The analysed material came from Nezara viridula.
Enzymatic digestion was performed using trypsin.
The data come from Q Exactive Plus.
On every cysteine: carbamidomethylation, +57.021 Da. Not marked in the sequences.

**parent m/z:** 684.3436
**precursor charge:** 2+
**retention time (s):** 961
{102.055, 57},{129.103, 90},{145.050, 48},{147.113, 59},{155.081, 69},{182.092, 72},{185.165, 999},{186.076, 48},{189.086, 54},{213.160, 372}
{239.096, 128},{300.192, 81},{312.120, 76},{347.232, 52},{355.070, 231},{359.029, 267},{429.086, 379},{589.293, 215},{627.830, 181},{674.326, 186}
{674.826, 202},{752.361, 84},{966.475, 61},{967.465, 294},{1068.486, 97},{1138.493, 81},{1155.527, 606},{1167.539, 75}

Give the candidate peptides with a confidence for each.
VISTNTYNEAQK [confident, 99%]

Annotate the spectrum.
immonium E = 102.055, y1-H2O+ = 129.103, y1+ = 147.113, a2+ = 185.165, internal ST = 189.086, b2+ = 213.160, b3+ = 300.192, y5+ = 589.293, y6+ = 752.361, y9+ = 1068.486, y10-NH3+ = 1138.493, y10+ = 1155.527

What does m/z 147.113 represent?
The peak at m/z 147.113 comes from y1+, that is, the last residue (K), charge 1+.

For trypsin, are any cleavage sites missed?
There are none.

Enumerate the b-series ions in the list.
b2 and b3.